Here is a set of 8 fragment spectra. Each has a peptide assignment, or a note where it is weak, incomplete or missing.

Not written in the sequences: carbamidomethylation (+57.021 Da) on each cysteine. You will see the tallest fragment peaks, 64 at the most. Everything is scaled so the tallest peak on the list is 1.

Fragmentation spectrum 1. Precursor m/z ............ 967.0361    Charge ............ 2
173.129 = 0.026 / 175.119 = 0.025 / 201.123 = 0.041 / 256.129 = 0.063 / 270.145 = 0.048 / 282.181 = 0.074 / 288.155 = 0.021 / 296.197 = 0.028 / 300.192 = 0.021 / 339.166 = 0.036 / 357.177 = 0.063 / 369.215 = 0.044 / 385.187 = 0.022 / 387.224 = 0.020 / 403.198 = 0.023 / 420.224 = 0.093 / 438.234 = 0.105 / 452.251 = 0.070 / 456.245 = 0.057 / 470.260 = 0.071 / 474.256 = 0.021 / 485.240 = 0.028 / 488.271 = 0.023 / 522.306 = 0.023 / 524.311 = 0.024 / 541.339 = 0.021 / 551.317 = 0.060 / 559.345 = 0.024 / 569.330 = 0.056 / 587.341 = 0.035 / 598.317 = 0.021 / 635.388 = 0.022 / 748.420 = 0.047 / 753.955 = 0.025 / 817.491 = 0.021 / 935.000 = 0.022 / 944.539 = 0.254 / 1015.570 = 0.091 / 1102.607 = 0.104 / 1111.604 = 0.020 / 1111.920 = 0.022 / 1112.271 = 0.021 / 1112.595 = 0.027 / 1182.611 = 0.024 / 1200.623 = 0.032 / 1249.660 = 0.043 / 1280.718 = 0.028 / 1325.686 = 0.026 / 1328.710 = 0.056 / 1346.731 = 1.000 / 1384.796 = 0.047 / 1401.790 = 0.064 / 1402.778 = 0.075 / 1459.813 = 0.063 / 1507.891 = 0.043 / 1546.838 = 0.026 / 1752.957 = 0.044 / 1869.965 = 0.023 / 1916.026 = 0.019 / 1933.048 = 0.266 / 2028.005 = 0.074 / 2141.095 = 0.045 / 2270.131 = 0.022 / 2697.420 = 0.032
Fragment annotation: internal SL-CO at 173.129; internal SL at 201.123; b_3-H2O at 256.129; internal SSL-H2O at 270.145; internal SSL at 288.155; b_4-H2O at 369.215; b_4 at 387.224; internal PFSA at 403.198; b_5-H2O at 456.245; b_5 at 474.256; a_6 at 559.345; b_6-H2O at 569.330; b_6 at 587.341; internal PVSSNL at 598.317; y_7 at 748.420; y_9 at 944.539; y_10 at 1015.570; y_11 at 1102.607; y_12 at 1249.660; y_13-H2O at 1328.710; y_13 at 1346.731; y_14 at 1459.813; y_15 at 1546.838; precursor at 1933.048
Leading candidate: VSSLSLPFSAPVSSNLTVK
ID confidence: good

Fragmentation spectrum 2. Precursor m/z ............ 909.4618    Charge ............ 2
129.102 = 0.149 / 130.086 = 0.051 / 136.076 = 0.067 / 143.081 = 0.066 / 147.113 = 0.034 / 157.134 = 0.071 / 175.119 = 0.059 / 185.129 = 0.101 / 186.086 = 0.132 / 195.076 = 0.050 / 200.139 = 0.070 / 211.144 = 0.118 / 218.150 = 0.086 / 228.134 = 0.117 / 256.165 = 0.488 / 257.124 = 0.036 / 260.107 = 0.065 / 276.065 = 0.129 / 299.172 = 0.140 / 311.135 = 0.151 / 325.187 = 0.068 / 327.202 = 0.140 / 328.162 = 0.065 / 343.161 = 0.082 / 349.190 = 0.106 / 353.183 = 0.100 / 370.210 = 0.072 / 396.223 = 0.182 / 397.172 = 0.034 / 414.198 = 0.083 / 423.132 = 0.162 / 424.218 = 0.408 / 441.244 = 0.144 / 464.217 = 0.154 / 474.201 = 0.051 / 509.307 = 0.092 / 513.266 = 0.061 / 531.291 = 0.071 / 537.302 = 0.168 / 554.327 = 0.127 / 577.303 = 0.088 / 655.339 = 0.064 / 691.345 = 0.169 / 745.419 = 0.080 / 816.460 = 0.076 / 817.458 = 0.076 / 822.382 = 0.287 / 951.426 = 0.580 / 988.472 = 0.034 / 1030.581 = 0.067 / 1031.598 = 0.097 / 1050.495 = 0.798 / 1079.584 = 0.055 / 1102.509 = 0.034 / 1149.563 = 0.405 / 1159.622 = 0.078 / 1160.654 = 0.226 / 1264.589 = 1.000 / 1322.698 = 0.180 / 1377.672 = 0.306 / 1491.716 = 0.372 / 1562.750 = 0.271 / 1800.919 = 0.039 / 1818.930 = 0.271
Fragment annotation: y_1-H2O at 129.102; y_1-NH3 at 130.086; b_2 at 143.081; y_1 at 147.113; internal AI-CO at 157.134; internal AI at 185.129; internal AN at 186.086; y_2-H2O at 200.139; y_2 at 218.150; internal NL at 228.134; b_3 at 256.165; internal IAN at 299.172; b_4 at 327.202; internal NLD at 343.161; y_3 at 349.190; internal AIAN at 370.210; internal ANLD at 414.198; b_5-NH3 at 424.218; b_5 at 441.244; y_4 at 464.217; internal VEMN at 474.201; b_6-NH3 at 537.302; b_6 at 554.327; y_5 at 577.303; y_6 at 691.345; y_7 at 822.382; y_8 at 951.426; y_9 at 1050.495; y_10 at 1149.563; y_11 at 1264.589; y_12 at 1377.672; y_13 at 1491.716; y_14 at 1562.750
Leading candidate: AAIANLDVVEMNLDMAK
ID confidence: firm

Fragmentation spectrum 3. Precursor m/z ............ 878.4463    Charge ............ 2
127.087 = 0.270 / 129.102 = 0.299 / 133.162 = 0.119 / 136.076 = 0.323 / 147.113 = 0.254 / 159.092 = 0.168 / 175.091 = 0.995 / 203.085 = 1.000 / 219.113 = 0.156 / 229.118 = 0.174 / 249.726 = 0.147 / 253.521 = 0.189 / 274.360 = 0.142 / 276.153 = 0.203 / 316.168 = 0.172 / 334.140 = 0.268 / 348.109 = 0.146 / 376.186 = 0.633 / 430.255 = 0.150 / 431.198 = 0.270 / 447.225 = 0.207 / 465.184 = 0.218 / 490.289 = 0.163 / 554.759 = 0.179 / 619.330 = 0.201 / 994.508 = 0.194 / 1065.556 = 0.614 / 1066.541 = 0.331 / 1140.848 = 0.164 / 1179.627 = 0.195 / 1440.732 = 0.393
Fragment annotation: y_1-H2O at 129.102; y_1 at 147.113; a_2 at 175.091; b_2 at 203.085; internal ID at 229.118; y_2 at 276.153; b_3 at 316.168; internal ADF at 334.140; internal IDF at 376.186; b_4 at 431.198; internal DFIA at 447.225; y_4 at 490.289; y_5 at 619.330; y_8 at 994.508; y_9 at 1065.556; y_12 at 1440.732
Leading candidate: AMIDFIADFLETIEK
ID confidence: firm

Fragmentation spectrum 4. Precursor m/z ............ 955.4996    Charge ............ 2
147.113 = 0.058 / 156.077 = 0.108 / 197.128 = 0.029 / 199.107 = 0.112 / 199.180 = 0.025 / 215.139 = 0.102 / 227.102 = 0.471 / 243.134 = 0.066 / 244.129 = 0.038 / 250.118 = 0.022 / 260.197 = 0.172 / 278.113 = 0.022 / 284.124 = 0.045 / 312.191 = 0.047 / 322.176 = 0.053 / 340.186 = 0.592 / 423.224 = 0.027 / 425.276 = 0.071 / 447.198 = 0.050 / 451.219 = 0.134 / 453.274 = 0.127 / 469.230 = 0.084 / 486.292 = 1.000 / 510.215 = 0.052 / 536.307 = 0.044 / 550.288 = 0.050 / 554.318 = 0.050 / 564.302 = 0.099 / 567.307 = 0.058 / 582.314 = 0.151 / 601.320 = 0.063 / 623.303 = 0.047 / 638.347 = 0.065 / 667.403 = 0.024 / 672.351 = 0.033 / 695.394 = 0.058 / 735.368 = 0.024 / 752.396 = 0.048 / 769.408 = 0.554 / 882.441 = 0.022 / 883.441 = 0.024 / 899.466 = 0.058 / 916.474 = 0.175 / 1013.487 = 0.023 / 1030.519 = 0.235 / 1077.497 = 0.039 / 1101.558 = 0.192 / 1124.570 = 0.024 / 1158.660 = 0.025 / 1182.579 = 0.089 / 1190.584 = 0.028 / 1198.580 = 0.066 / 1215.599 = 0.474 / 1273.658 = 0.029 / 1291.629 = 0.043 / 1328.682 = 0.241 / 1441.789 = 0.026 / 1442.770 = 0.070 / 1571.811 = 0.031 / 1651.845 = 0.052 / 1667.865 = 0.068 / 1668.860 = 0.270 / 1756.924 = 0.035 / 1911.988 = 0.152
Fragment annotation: y_1 at 147.113; internal PE-CO at 199.107; a_2 at 215.139; internal PE at 227.102; b_2 at 243.134; y_2 at 260.197; internal PAD at 284.124; a_3 at 312.191; b_3-H2O at 322.176; b_3 at 340.186; internal NANF at 447.198; b_4-H2O at 451.219; internal LPEL at 453.274; b_4 at 469.230; y_4 at 486.292; internal PADPE at 510.215; a_5 at 554.318; b_5-H2O at 564.302; b_5 at 582.314; y_5 at 601.320; internal PADPEI at 623.303; internal PELINA at 638.347; a_6 at 667.403; y_6 at 672.351; b_6 at 695.394; y_7 at 769.408; y_8 at 916.474; y_9-NH3 at 1013.487; y_9 at 1030.519; y_10 at 1101.558; b_10-NH3 at 1124.570; y_11-NH3 at 1198.580; y_11 at 1215.599; y_12 at 1328.682; y_15 at 1667.865
Leading candidate: ELPELINANFPADPEIK
ID confidence: firm

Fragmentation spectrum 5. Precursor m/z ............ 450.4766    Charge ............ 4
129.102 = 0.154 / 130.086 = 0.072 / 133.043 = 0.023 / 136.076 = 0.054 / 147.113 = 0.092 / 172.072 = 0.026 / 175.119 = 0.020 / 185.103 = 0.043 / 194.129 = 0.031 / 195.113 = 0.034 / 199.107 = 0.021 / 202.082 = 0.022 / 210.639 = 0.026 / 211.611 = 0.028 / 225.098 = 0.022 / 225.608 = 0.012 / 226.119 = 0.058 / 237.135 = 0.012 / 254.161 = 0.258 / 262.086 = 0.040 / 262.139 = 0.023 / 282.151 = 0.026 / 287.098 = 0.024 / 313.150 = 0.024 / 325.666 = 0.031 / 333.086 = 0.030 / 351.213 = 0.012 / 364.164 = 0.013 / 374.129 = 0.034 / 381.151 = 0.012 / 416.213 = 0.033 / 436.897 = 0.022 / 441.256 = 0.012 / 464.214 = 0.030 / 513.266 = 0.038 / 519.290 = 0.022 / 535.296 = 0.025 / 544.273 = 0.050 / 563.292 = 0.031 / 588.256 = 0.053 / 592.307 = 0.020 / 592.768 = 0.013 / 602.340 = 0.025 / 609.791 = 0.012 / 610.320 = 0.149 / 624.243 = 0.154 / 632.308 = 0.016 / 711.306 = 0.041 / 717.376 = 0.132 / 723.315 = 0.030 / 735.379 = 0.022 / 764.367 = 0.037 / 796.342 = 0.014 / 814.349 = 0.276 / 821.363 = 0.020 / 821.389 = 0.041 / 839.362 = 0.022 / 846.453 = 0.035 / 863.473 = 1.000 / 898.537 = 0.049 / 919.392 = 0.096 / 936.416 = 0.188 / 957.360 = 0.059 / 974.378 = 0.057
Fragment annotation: y_1-H2O at 129.102; y_1-NH3 at 130.086; y_1 at 147.113; internal NG at 172.072; internal PP at 195.113; internal SN at 202.082; internal SH at 225.098; b_4++ at 225.608; b_2 at 226.119; internal PR at 254.161; y_2 at 262.139; b_5++ at 282.151; internal NGD at 287.098; b_3 at 313.150; b_6++ at 325.666; internal PRP at 351.213; internal SNGD at 374.129; y_4 at 416.213; internal PPPGD at 464.214; y_5 at 513.266; a_5 at 535.296; b_5 at 563.292; y_6-H2O at 592.307; internal PRPPPG at 602.340; y_12-H2O++ at 609.791; y_6 at 610.320; b_6-H2O at 632.308; b_7 at 764.367; b_8 at 821.389; y_8-NH3 at 846.453; y_8 at 863.473; b_9-NH3 at 919.392; b_9 at 936.416
Leading candidate: PQSHLSNGDPRPPPGDK
ID confidence: firm

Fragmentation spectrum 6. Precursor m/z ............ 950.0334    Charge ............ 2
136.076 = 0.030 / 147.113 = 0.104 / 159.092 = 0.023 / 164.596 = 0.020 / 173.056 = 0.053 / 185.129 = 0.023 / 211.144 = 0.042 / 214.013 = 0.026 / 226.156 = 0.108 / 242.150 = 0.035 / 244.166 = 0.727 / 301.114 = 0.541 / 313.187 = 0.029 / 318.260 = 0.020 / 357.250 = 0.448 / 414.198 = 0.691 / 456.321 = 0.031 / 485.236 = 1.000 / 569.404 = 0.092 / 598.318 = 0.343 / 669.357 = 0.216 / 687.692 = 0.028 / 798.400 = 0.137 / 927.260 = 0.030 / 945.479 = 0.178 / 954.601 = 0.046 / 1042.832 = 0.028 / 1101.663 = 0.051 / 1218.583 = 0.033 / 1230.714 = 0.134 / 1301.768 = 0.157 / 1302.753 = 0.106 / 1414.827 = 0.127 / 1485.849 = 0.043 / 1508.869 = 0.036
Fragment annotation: -
Leading candidate: no confident match

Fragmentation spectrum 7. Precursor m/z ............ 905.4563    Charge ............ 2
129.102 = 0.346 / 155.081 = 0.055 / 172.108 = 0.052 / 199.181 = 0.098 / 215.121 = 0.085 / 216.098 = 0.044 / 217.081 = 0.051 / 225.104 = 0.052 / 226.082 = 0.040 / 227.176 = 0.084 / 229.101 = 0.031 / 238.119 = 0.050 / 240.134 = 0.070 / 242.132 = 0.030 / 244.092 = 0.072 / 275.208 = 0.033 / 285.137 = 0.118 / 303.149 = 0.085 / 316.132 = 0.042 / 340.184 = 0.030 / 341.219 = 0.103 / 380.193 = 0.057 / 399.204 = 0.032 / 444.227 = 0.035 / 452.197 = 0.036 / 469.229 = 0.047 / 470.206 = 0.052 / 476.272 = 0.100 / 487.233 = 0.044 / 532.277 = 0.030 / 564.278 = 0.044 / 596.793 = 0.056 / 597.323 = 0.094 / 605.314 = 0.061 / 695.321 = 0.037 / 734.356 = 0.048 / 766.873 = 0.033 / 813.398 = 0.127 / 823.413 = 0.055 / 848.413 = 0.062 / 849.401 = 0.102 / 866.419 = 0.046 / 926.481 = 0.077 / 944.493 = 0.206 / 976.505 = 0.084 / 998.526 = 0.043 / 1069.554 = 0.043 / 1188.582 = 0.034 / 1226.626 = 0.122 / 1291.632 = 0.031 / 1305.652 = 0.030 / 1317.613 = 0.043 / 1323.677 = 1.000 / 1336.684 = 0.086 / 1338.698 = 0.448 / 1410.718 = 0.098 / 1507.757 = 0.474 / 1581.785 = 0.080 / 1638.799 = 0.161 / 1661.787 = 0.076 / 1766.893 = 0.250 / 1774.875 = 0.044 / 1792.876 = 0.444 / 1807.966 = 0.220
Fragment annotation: -
Leading candidate: unassigned

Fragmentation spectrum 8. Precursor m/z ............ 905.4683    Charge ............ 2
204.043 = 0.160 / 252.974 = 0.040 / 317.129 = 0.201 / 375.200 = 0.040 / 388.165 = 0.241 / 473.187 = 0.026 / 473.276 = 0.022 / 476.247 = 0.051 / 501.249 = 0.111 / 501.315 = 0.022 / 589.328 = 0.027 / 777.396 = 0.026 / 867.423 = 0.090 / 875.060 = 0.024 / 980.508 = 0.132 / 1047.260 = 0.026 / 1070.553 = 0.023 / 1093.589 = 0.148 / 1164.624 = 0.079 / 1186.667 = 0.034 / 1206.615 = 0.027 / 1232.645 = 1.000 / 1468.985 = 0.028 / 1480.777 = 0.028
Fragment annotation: -
Leading candidate: none found

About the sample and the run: Sample organism: Nematostella vectensis. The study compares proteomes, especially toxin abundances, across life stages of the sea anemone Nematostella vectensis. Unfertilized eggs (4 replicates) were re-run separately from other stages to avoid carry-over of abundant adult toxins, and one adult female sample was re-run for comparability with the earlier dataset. Proteolytic enzyme: trypsin. Measurements were performed with Q Exactive as the instrument. Where isotope peaks gave a fragment's charge, it was converted to its singly charged m/z.